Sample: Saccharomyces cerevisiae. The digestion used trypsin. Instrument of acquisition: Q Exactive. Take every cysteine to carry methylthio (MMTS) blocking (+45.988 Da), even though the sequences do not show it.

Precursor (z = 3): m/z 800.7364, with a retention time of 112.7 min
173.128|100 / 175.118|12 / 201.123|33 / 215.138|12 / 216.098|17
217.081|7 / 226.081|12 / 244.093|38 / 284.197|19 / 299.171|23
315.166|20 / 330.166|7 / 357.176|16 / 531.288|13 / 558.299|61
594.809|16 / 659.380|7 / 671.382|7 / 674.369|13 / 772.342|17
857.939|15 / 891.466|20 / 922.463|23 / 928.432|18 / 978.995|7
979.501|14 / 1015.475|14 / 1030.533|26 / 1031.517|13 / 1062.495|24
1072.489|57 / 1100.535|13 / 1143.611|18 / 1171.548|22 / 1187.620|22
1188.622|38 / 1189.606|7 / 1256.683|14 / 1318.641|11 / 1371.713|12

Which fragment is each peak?
y1: 175.118
y4: 531.288
y5: 659.380
y8: 1030.533
y9: 1143.611
y10: 1256.683
y11: 1371.713
y14^2: 857.939
y15^2: 922.463
y16^2: 978.995
y18^2: 1100.535
b2: 201.123
b3: 315.166
a2: 173.128
internal-NEL: 357.176
y16^2 isotope: 979.501

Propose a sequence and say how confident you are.
* TVNELENTQDLLNQEKENLR (confidence 99%)

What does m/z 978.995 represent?
The peak at m/z 978.995 is assigned to y16^2, which represents the last 16 residues (LENTQDLLNQEKENLR), charge 2+.

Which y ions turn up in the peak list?
y1, y4, y5, y8, y9, y10, y11, y14, y15, y16 and y18.

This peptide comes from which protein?
Myosin-1 (MYO1, P08964), residues 894 to 913.